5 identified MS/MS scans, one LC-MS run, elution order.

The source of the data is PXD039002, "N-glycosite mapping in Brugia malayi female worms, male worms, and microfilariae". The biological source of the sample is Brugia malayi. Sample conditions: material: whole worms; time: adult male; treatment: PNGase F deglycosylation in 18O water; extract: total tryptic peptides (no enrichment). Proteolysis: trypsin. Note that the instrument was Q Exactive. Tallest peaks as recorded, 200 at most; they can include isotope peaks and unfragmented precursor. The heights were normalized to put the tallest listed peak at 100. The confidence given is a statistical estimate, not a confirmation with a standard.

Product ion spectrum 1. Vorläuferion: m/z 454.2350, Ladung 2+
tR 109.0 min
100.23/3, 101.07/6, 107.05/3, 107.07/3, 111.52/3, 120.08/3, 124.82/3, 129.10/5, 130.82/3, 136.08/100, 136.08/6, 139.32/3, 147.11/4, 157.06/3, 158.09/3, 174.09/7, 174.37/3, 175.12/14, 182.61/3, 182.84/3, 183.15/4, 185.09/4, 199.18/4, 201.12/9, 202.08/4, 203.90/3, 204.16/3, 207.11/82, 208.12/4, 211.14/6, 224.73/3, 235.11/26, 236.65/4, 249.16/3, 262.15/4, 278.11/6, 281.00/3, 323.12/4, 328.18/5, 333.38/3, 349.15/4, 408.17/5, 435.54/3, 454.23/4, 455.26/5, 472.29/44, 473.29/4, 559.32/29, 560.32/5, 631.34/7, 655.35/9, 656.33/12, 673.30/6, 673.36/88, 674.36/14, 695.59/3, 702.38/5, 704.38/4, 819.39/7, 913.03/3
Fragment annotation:
| m/z | ion |
|---|---|
| 175.12 | y1 +R |
| 262.15 | y2 +S |
| 472.29 | y4 +PL |
| 236.65 | y4^2+ |
| 559.32 | y5 +S |
| 673.36 | y6 +N |
| 235.11 | b2 +AY |
| 349.15 | b3 +N |
| 158.09 | y1-NH3 |
| 655.35 | y6-H2O |
| 656.33 | y6-NH3 |
| 328.18 | y6-H2O^2+ |
| 819.39 | y7-NH3 |
| 207.11 | a2 |
| 454.23 | prec^2+ |
| 174.09 | int(NS-CO) |
| 183.15 | int(PL-CO) |
| 185.09 | int(SP) |
| 201.12 | int(LS) |
| 202.08 | int(NS) |
| 211.14 | int(PL) |
| 278.11 | int(YN) |
| 136.08 | immonium Y |
| 208.12 | a2 13C |
| 473.29 | y4 13C |
| 560.32 | y5 13C |
| 674.36 | y6 13C |
Peptide call: AYNSPLSR
Estimated confidence: 0.99
Cleavages seen: 5 of 7
Protein: Bm5950, isoform a (Bm5950, A0A0J9XPZ5)
Protein's organism: Brugia malayi

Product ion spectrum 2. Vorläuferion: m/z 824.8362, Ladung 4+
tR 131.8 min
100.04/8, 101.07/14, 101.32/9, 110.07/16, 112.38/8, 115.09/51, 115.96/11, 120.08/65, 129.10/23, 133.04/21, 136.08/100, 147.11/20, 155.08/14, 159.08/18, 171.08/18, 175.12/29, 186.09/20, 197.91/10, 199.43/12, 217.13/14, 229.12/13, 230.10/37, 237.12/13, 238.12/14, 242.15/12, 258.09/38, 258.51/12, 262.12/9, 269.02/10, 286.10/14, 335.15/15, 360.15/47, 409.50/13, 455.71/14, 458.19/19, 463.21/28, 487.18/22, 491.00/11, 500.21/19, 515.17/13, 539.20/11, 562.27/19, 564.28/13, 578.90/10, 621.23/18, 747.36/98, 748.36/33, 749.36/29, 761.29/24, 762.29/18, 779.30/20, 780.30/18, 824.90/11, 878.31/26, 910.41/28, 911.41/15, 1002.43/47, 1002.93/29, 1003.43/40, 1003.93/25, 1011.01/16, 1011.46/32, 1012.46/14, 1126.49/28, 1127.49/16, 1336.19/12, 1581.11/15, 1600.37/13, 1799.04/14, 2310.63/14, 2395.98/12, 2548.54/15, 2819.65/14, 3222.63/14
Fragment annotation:
| m/z | ion |
|---|---|
| 175.12 | y1 +R |
| 335.15 | y2 +C[Carbamidomethyl] |
| 463.21 | y3 +Q |
| 562.27 | y4 +V |
| 747.36 | y6 +GQ |
| 910.41 | y7 +Y |
| 455.71 | y7^2+ |
| 1011.46 | y8 +T |
| 1126.49 | y9 +D |
| 1002.43 | y17^2+ |
| 159.08 | b2 +GT |
| 779.30 | b7 |
| 238.12 | b3-H2O |
| 500.21 | b5-H2O |
| 761.29 | b7-H2O |
| 155.08 | int(PG) |
| 186.09 | int(GQ) |
| 229.12 | int(LD) |
| 230.10 | int(PC[Carbamidomethyl]-CO) |
| 258.09 | int(PC[Carbamidomethyl]) |
| 360.15 | int(PFD) |
| 458.19 | int(PGTSD) |
| 515.17 | int(PC[Carbamidomethyl]PC[Carbamidomethyl]) |
| 621.23 | int(PFDC[Carbamidomethyl]T) |
| 101.07 | immonium Q |
| 120.08 | immonium F |
| 133.04 | immonium C(cam) |
| 136.08 | immonium Y |
| 748.36 | y6 13C |
| 749.36 | y6 13C2 |
| 762.29 | b7-H2O 13C |
| 780.30 | b7 13C |
| 911.41 | y7 13C |
| 1002.93 | y17^2+ 13C |
| 1003.43 | y17^2+ 13C2 |
| 1003.93 | y17^2+ 13C3 |
| 1012.46 | y8 13C |
| 1127.49 | y9 13C |
Peptide call: GTPFDC[Carbamidomethyl]TPC[Carbamidomethyl]PC[Carbamidomethyl]PGTSDC[Carbamidomethyl]FLDTYGQVQC[Carbamidomethyl]R
Estimated confidence: 0.90
Cleavages seen: 11 of 27

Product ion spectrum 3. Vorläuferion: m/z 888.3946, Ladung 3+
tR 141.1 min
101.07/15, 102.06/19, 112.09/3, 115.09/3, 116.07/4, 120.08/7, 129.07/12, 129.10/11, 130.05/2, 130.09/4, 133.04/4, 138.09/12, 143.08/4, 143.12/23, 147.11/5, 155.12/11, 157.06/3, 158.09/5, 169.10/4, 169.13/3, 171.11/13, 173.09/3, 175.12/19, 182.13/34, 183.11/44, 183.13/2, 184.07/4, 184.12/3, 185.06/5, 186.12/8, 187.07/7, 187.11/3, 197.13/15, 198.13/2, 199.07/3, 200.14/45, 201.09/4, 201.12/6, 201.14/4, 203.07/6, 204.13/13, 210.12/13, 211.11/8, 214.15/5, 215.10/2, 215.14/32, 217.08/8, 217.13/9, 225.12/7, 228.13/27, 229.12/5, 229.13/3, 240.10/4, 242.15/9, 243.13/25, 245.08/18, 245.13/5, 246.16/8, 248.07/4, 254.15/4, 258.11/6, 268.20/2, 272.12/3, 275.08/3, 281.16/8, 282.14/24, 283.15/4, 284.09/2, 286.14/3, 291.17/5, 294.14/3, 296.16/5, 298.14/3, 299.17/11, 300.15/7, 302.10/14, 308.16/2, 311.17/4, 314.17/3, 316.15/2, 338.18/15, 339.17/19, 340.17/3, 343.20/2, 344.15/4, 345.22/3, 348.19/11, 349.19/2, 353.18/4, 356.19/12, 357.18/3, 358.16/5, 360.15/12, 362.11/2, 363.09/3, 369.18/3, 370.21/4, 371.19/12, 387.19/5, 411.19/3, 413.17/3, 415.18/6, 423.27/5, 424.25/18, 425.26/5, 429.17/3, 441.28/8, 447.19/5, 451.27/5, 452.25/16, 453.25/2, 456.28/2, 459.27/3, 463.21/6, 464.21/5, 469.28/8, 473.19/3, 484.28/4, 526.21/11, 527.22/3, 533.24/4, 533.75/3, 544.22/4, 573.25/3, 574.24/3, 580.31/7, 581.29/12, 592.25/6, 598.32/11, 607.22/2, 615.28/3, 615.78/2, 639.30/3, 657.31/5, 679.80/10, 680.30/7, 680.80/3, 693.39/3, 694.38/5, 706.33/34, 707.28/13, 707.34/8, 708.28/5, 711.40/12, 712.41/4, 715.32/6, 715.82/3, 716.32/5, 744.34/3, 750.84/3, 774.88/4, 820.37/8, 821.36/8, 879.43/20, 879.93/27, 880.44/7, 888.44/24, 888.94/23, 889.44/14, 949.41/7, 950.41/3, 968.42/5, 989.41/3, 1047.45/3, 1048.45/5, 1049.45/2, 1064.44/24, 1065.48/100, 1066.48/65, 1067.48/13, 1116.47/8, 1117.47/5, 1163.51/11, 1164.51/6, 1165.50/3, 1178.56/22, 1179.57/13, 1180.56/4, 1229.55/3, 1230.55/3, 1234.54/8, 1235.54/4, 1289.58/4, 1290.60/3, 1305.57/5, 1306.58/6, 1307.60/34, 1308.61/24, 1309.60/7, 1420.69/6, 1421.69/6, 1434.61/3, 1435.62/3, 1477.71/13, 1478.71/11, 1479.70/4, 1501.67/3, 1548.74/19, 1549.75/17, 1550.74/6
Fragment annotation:
| m/z | ion |
|---|---|
| 147.11 | y1 +K |
| 204.13 | y2 +G |
| 291.17 | y3 +S |
| 348.19 | y4 +G |
| 463.21 | y5 +D |
| 592.25 | y6 +E |
| 707.28 | y7 +D |
| 820.37 | y8 +I |
| 949.41 | y9 +E |
| 1064.44 | y10 +D |
| 1163.51 | y11 +V |
| 1234.54 | y12 +A |
| 1305.57 | y13 +A |
| 1434.61 | y14 +E |
| 243.13 | b2 +EI |
| 314.17 | b3 +A |
| 544.22 | b5 +DD |
| 657.31 | b6 +L |
| 744.34 | b7 +S |
| 1116.47 | b10 +DEQ |
| 1229.55 | b11 +L |
| 129.10 | y1-H2O |
| 130.09 | y1-NH3 |
| 186.12 | y2-H2O |
| 187.11 | y2-NH3 |
| 574.24 | y6-H2O |
| 573.25 | y11-H2O^2+ |
| 225.12 | b2-H2O |
| 296.16 | b3-H2O |
| 411.19 | b4-H2O |
| 526.21 | b5-H2O |
| 639.30 | b6-H2O |
| 102.06 | a1 |
| 215.14 | a2 |
| 101.07 | immonium Q |
| 349.19 | y4 13C |
| 527.22 | b5-H2O 13C |
| 708.28 | y7 13C |
| 950.41 | y9 13C |
| 1117.47 | b10 13C |
| 1164.51 | y11 13C |
| 1165.50 | y11 13C2 |
| 1230.55 | b11 13C |
| 1235.54 | y12 13C |
| 1306.58 | y13 13C |
| 1435.62 | y14 13C |
Peptide call: EIADDLSDEQLEAAVDEIDEDGSGK
Estimated confidence: 0.99
Cleavages seen: 20 of 24
Protein: BMA-PAT-10, isoform c (Bma-pat-10, A0A1I9G673)
Protein's organism: Brugia malayi
Likely interfering peptide: QVAGIELPFDSC[Carbamidomethyl]NVAR (2+), giving y1 175.12, b2 228.13, y2 246.16, b3 299.17, y3 345.22, b4 356.19, y4 459.27, b5 469.28, b6 598.32, y6 706.33, b7 711.40, y7 821.36, y8 968.42, y9 1065.48, y10 1178.56, y11 1307.60, y12 1420.69, y13 1477.71, y14 1548.74

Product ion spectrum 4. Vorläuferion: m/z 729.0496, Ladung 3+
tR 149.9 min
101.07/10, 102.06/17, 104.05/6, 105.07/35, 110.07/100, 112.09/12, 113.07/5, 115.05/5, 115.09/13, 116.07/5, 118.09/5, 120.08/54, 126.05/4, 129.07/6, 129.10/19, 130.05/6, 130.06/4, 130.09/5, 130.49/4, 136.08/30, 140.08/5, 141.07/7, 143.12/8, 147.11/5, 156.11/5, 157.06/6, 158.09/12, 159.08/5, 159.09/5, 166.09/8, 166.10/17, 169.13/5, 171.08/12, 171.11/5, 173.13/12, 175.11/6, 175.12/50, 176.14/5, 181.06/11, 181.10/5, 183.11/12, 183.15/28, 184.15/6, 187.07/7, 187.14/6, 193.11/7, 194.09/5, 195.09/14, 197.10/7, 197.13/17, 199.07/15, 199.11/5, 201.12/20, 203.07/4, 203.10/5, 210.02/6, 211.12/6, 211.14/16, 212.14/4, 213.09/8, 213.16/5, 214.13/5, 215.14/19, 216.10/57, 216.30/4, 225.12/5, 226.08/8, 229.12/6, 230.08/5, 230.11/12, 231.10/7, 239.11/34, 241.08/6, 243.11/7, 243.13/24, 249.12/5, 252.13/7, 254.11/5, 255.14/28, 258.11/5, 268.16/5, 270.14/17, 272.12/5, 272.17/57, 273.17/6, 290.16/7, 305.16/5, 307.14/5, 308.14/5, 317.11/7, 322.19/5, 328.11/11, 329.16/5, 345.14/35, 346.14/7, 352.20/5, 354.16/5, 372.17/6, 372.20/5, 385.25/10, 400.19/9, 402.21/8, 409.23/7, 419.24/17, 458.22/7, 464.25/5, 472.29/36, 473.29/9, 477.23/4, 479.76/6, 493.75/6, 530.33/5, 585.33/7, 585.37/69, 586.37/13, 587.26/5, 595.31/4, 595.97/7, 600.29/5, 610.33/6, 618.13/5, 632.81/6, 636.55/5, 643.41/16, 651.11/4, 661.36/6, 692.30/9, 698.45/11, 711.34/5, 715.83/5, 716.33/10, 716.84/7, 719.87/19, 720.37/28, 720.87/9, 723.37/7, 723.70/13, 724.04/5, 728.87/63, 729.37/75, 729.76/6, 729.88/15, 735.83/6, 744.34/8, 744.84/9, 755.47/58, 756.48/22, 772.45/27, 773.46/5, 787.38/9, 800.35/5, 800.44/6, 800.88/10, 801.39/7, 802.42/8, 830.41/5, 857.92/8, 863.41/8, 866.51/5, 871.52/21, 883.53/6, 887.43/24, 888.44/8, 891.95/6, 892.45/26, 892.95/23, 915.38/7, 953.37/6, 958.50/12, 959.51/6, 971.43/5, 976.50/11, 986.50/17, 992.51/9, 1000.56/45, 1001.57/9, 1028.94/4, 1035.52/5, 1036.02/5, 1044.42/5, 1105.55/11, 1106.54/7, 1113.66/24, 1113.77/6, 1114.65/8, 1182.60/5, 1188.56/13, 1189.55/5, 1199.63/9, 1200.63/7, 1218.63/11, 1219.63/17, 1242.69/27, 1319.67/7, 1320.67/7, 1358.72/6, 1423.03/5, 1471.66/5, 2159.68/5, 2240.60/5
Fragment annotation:
| m/z | ion |
|---|---|
| 175.12 | y1 +R |
| 272.17 | y2 +P |
| 385.25 | y3 +I |
| 472.29 | y4 +S |
| 585.37 | y5 +L |
| 698.45 | y6 +I |
| 755.47 | y7 +G |
| 883.53 | y8 +Q |
| 1199.63 | y11 +SDN |
| 187.07 | b2 +AD |
| 400.19 | b4 +GR |
| 249.12 | b5^2+ +P |
| 610.33 | b6 +L |
| 830.41 | b8 +GY |
| 887.43 | b9 +G |
| 986.50 | b10 +V |
| 493.75 | b10^2+ |
| 1188.56 | b12 +SD |
| 715.83 | b14^2+ +NQ |
| 744.34 | b15^2+ +G |
| 800.88 | b16^2+ +I |
| 158.09 | y1-NH3 |
| 255.14 | y2-NH3 |
| 866.51 | y8-NH3 |
| 1182.60 | y11-NH3 |
| 226.08 | b3-H2O |
| 735.83 | b15-NH3^2+ |
| 159.08 | a2 |
| 216.10 | a3 |
| 372.20 | a4 |
| 802.42 | a8 |
| 958.50 | a10 |
| 723.37 | prec-NH3^3+ |
| 268.16 | int(PLG) |
| 317.11 | int(SDN) |
| 329.16 | int(DGR) |
| 101.07 | immonium Q |
| 112.09 | immonium R-NH3 |
| 136.08 | immonium Y |
| 273.17 | y2 13C |
| 473.29 | y4 13C |
| 586.37 | y5 13C |
| 723.70 | prec-NH3^3+ 13C |
| 724.04 | prec-NH3^3+ 13C2 |
| 744.84 | b15^2+ 13C |
| 756.48 | y7 13C |
| 801.39 | b16^2+ 13C |
| 888.44 | b9 13C |
| 959.51 | a10 13C |
| 1200.63 | y11 13C |
Peptide call: ADGRPLGYGVSDNQGILSIPR
Estimated confidence: 0.99
Cleavages seen: 16 of 20

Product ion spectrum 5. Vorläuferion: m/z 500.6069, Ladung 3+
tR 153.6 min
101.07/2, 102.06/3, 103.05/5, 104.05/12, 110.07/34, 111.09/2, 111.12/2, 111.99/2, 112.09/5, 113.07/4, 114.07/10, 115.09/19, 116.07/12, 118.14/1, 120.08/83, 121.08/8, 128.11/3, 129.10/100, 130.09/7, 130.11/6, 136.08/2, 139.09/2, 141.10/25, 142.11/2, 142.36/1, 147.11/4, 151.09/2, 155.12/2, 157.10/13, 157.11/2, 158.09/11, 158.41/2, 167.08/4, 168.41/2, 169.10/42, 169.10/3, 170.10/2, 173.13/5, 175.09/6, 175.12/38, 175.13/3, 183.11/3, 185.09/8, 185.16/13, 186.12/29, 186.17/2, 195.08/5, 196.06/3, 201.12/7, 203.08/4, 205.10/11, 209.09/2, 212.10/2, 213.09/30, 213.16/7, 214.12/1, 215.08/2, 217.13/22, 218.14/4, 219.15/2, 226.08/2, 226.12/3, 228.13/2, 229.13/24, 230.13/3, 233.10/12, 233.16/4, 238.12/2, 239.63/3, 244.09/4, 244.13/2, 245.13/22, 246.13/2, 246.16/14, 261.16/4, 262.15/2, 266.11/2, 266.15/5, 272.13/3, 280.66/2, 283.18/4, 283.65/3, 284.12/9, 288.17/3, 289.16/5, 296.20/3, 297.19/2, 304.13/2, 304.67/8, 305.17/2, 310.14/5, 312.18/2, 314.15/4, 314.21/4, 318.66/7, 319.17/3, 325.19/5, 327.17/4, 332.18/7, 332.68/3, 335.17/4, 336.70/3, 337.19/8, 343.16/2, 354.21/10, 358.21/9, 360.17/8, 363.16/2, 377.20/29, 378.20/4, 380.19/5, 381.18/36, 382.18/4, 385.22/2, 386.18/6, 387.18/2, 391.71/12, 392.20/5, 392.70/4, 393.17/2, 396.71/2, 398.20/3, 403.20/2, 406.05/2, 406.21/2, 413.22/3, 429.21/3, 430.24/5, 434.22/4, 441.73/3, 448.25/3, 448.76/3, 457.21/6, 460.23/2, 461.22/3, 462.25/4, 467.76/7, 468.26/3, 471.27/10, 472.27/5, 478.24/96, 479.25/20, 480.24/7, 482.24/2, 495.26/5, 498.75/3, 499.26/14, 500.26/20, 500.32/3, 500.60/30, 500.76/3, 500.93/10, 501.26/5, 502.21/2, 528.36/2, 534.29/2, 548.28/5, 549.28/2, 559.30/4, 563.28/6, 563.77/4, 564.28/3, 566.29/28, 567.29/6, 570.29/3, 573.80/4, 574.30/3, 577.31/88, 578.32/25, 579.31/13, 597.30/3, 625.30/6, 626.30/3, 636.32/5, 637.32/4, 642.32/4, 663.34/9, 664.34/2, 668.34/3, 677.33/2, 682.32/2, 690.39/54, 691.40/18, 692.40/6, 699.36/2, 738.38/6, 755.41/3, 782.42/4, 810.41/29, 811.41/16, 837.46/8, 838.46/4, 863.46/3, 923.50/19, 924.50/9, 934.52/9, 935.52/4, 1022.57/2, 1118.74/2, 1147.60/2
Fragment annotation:
| m/z | ion |
|---|---|
| 175.12 | y1 +R |
| 246.16 | y2 +A |
| 377.20 | y3 +M |
| 478.24 | y4 +T |
| 239.63 | y4^2+ |
| 577.31 | y5 +V |
| 289.16 | y5^2+ |
| 690.39 | y6 +L |
| 837.46 | y7 +F |
| 934.52 | y8 +P |
| 467.76 | y8^2+ |
| 573.80 | y10^2+ +PD |
| 186.12 | b2 +GK |
| 283.18 | b3 +P |
| 354.21 | b4 +A |
| 566.29 | b6 +PD |
| 283.65 | b6^2+ |
| 663.34 | b7 +P |
| 332.18 | b7^2+ |
| 810.41 | b8 +F |
| 923.50 | b9 +L |
| 462.25 | b9^2+ |
| 1022.57 | b10 +V |
| 157.11 | y1-H2O |
| 158.09 | y1-NH3 |
| 229.13 | y2-NH3 |
| 360.17 | y3-NH3 |
| 460.23 | y4-H2O |
| 461.22 | y4-NH3 |
| 559.30 | y5-H2O |
| 336.70 | y6-H2O^2+ |
| 169.10 | b2-NH3 |
| 266.15 | b3-NH3 |
| 337.19 | b4-NH3 |
| 217.13 | b5-H2O^2+ |
| 548.28 | b6-H2O |
| 396.71 | b8-H2O^2+ |
| 782.42 | a8 |
| 173.13 | int(VT-CO) |
| 175.09 | int(MA-CO) |
| 183.11 | int(VT-H2O) |
| 185.09 | int(PD-CO) |
| 185.16 | int(LV-CO) |
| 201.12 | int(VT) |
| 203.08 | int(MA) |
| 205.10 | int(TM-CO) |
| 213.09 | int(PD) |
| 213.16 | int(LV) |
| 215.08 | int(TM-H2O) |
| 233.10 | int(TM) |
| 233.16 | int(FL-CO) |
| 245.13 | int(PF) |
| 261.16 | int(FL) |
| 284.12 | int(APD) |
| 296.20 | int(LVT-H2O) |
| 297.19 | int(KPA) |
| 304.13 | int(TMA) |
| 310.14 | int(PDP) |
| 314.21 | int(LVT) |
| 358.21 | int(PFL) |
| 381.18 | int(PAPD) |
| 403.20 | int(VTMA) |
| 457.21 | int(PDPF) |
| 570.29 | int(PDPFL) |
| 625.30 | int(PAPDPF) |
| 104.05 | immonium M |
| 112.09 | immonium R-NH3 |
| 120.08 | immonium F |
| 121.08 | immonium F 13C |
| 170.10 | b2-NH3 13C |
| 186.17 | int(LV-CO) 13C |
| 230.13 | y2-NH3 13C |
| 246.13 | int(PF) 13C |
| 332.68 | b7^2+ 13C |
| 378.20 | y3 13C |
| 382.18 | int(PAPD) 13C |
| 468.26 | y8^2+ 13C |
| 479.25 | y4 13C |
| 480.24 | y4 13C2 |
| 567.29 | b6 13C |
| 574.30 | y10^2+ 13C |
| 578.32 | y5 13C |
| 579.31 | y5 13C2 |
| 626.30 | int(PAPDPF) 13C |
| 664.34 | b7 13C |
| 691.40 | y6 13C |
| 692.40 | y6 13C2 |
| 811.41 | b8 13C |
| 838.46 | y7 13C |
| 924.50 | b9 13C |
| 935.52 | y8 13C |
Peptide call: GKPAPDPFLVTMAR
Estimated confidence: 0.99
Cleavages seen: 11 of 13
Protein: Bm9715, isoform a (Bm9715, A0A0J9XSZ6)
Protein's organism: Brugia malayi